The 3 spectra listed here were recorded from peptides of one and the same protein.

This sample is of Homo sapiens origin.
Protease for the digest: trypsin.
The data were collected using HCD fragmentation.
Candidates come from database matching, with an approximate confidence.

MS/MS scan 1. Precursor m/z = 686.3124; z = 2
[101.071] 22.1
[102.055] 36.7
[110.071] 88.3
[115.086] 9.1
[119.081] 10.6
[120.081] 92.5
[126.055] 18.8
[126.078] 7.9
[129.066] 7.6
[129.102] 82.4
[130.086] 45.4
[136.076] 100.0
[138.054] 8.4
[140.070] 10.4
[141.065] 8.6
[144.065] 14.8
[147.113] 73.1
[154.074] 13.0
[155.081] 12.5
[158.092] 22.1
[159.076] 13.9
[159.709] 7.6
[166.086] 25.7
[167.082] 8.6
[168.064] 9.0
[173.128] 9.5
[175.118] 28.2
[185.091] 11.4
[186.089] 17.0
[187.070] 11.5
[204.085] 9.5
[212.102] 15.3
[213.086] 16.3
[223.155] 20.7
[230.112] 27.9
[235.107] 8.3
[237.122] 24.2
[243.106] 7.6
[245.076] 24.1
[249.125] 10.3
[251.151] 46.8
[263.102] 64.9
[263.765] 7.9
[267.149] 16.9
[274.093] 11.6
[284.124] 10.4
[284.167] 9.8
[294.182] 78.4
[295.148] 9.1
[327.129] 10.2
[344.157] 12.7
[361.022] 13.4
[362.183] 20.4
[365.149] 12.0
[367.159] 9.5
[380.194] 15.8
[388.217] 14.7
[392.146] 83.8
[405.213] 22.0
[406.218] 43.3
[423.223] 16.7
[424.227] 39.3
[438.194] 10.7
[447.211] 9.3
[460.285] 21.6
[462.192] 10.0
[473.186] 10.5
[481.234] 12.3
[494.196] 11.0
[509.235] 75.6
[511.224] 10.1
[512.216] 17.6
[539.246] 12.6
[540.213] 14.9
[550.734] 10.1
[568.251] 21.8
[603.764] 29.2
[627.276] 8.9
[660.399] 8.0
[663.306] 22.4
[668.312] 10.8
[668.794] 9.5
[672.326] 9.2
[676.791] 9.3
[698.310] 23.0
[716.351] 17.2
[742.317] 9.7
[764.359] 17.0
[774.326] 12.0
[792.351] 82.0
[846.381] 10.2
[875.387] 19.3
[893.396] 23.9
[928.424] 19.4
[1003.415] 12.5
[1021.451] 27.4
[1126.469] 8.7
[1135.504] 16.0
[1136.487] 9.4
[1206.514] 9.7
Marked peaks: 166.086 = y1+ | 237.122 = y2+ | 251.151 = b2+ | 380.194 = b3+ | 509.235 = b4+ | 663.306 = b6+ | 792.351 = b7+ | 893.396 = b8+ | 447.211 = b8++ | 1021.451 = b9+ | 511.224 = b9++ | 1135.504 = b10+ | 568.251 = b10++ | 603.764 = b11++ | 462.192 = y4-NH3+ | 362.183 = b3-H2O+ | 875.387 = b8-H2O+ | 438.194 = b8-H2O++ | 223.155 = a2+ | 764.359 = a7+ | 284.124 = internal EPG | 344.157 = internal TQN | 101.071 = imm(Q) | 102.055 = imm(E) | 110.071 = imm(H) | 120.081 = imm(F)
Putative peptide: HLEEPGETQNAF
Probability: 0.99
Competing matches: none close

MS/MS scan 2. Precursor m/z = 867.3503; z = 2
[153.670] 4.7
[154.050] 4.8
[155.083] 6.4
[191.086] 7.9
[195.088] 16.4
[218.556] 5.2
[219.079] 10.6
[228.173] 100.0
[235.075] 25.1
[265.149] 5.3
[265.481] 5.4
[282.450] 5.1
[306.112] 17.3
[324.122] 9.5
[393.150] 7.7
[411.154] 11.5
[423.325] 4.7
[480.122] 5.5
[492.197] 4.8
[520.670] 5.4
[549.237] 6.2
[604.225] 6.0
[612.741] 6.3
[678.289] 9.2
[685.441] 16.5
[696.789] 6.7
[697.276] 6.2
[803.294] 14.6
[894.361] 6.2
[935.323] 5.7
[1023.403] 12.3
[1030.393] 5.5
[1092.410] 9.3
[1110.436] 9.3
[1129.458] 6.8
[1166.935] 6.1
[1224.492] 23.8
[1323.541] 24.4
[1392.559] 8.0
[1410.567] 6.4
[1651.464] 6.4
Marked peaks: 324.122 = y3+ | 411.154 = y4+ | 195.088 = b2+ | 549.237 = b5+ | 678.289 = b6+ | 894.361 = b8+ | 1023.403 = b9+ | 1110.436 = b10+ | 1224.492 = b11+ | 612.741 = b11++ | 1323.541 = b12+ | 1410.567 = b13+ | 306.112 = y3-H2O+ | 393.150 = y4-H2O+ | 1092.410 = b10-H2O+ | 604.225 = b11-NH3++ | 1392.559 = b13-H2O+ | 696.789 = b13-H2O++ | 697.276 = b13-NH3++ | 191.086 = internal M[+15.9949]A-CO | 219.079 = internal M[+15.9949]A | 235.075 = internal SM[+15.9949]
Putative peptide: GHPQEESEESNVSM[+15.9949]AS
Probability: 0.99
Competing matches: none close

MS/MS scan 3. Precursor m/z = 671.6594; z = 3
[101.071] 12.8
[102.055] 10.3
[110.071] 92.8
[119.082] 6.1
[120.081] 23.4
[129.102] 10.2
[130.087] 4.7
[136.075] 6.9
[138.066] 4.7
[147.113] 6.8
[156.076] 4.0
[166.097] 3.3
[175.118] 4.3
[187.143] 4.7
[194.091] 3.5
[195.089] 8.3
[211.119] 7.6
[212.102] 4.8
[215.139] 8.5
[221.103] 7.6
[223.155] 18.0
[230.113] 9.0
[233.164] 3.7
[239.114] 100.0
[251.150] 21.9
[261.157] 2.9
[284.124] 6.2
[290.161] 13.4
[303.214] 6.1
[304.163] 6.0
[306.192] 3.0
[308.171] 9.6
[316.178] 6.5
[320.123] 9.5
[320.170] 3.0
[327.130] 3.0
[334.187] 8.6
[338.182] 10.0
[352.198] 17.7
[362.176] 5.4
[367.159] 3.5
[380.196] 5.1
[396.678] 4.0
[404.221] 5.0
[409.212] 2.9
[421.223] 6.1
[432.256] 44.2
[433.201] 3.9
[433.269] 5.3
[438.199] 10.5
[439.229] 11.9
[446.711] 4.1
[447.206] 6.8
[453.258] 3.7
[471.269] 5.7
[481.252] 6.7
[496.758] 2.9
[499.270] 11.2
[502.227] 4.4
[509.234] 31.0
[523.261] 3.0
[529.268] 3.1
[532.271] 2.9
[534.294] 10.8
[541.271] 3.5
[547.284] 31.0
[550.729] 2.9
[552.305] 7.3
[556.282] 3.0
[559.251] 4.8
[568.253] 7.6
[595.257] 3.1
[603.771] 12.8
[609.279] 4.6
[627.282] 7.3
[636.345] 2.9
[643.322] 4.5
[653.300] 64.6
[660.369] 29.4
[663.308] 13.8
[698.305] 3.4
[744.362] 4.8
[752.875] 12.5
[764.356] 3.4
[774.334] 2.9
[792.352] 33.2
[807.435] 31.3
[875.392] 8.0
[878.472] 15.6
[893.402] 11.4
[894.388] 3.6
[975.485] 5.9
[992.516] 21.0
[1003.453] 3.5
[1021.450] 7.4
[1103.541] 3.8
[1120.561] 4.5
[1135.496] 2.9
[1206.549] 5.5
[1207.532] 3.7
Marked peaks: 147.113 = y1+ | 303.214 = y2+ | 432.256 = y3+ | 547.284 = y4+ | 660.369 = y5+ | 807.435 = y6+ | 404.221 = y6++ | 878.472 = y7+ | 992.516 = y8+ | 496.758 = y8++ | 1120.561 = y9+ | 752.875 = y13++ | 251.150 = b2+ | 380.196 = b3+ | 509.234 = b4+ | 663.308 = b6+ | 792.352 = b7+ | 396.678 = b7++ | 893.402 = b8+ | 447.206 = b8++ | 1021.450 = b9+ | 1135.496 = b10+ | 568.253 = b10++ | 1206.549 = b11+ | 603.771 = b11++ | 129.102 = y1-H2O+ | 130.087 = y1-NH3+ | 529.268 = y4-H2O+ | 975.485 = y8-NH3+ | 1103.541 = y9-NH3+ | 744.362 = y13-NH3++ | 362.176 = b3-H2O+ | 774.334 = b7-H2O+ | 875.392 = b8-H2O+ | 438.199 = b8-H2O++ | 1003.453 = b9-H2O+ | 502.227 = b9-H2O++ | 559.251 = b10-H2O++ | 595.257 = b11-NH3++ | 223.155 = a2+ | 352.198 = a3+ | 764.356 = a7+ | 212.102 = internal TQ-H2O | 230.113 = internal TQ | 284.124 = internal EPG | 101.071 = imm(Q) | 102.055 = imm(E) | 110.071 = imm(H) | 120.081 = imm(F)
Putative peptide: HLEEPGETQNAFLN[+0.9840]ERK
Probability: 0.99
Competing matches: none close

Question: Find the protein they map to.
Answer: Secretogranin-1 (CHGB, P05060).

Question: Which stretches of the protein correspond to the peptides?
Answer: HLEEPGETQNAF (187-198), HLEEPGETQNAFLNERK (187-203), GHPQEESEESNVSMAS (305-320).

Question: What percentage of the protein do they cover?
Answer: Covered: 33 of 677 residues = 5%.